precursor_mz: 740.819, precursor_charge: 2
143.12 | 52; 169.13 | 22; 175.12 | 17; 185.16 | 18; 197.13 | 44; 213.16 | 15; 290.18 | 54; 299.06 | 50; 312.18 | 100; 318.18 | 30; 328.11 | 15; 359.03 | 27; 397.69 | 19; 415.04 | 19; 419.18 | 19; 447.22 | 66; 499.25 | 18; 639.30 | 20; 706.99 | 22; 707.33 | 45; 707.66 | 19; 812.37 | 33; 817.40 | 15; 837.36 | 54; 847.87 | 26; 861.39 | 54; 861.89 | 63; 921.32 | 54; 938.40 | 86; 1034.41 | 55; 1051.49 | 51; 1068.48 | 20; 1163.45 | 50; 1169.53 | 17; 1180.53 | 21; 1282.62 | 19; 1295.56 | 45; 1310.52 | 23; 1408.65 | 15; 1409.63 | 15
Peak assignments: 175.12 = y1+, 312.18 = y2+, 921.32 = y7+, 1034.41 = y8+, 1163.45 = y9+, 1310.52 = y10+, 318.18 = b2+, 447.22 = b3+, 143.12 = a1+, 290.18 = a2+
Best match: [+57.0215]-IFEISC[+57.0215]C[+57.0215]SDHR
Match probability: 80%
Next best: none close
Measured neutral mass: 1479.623 Da

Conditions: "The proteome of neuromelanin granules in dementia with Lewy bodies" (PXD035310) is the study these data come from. The specimen is from Homo sapiens. Proteolysis: trypsin. Tandem mass spectra were obtained on Orbitrap Fusion Lumos by means of HCD fragmentation.